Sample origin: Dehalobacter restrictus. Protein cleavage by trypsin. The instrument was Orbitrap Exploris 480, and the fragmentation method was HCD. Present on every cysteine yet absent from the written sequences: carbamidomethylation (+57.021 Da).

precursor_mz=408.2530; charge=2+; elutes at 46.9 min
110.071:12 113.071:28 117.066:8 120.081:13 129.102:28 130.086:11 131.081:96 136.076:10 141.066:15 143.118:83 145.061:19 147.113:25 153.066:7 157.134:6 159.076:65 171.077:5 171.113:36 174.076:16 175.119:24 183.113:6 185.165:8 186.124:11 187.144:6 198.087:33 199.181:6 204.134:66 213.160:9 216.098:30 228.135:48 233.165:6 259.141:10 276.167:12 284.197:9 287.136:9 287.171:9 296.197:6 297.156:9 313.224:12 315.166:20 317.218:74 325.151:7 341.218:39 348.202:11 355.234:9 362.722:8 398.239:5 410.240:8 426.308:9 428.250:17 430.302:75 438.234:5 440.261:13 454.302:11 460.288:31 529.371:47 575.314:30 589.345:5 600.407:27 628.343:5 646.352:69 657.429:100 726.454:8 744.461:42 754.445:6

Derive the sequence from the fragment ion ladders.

The precursor sits at m/z 408.2530 with charge 2+, so the neutral mass is 814.491 Da.

y ladder (C-terminus first), start = water + proton (19.018):
y1 147.113: +128.095 = K
y2 204.134: +57.021 = G
y3 317.218: +113.084 = L/I
y4 430.302: +113.084 = L/I
y5 529.371: +99.069 = V
y6 600.407: +71.036 = A
y7 657.429: +57.022 = G
y8 744.461: +87.032 = S
Last y ion to whole peptide (MH+): 71.04 = A

The b series goes from the N-terminus, and its starting value is a proton (1.007):
b2 159.076: +158.069 = a gap that fits A + S, or G + T (order open)
b3 216.098: +57.022 = G
b4 287.136: +71.038 = A

The matched peptide reads ASGAVLLGK and has a calculated mass of 814.491 Da. Caveat: nothing in these steps tells L from I.

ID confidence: 0.99
Labelled peaks:
y1: 147.113
y2: 204.134
y3: 317.218
y4: 430.302
y5: 529.371
y6: 600.407
y7: 657.429
y8: 744.461
b2: 159.076
b3: 216.098
b4: 287.136
y1-H2O: 129.102
y1-NH3: 130.086
y2-H2O: 186.124
y8-H2O: 726.454
b2-H2O: 141.066
b3-H2O: 198.087
a2: 131.081
a4: 259.141
int(SG-CO): 117.066
int(AV-CO): 143.118
int(SG): 145.061
int(AV): 171.113
int(VL-CO): 185.165
int(VL): 213.160
int(GAV): 228.135
int(AVL): 284.197
int(SGAV): 315.166
int(GAVL): 341.218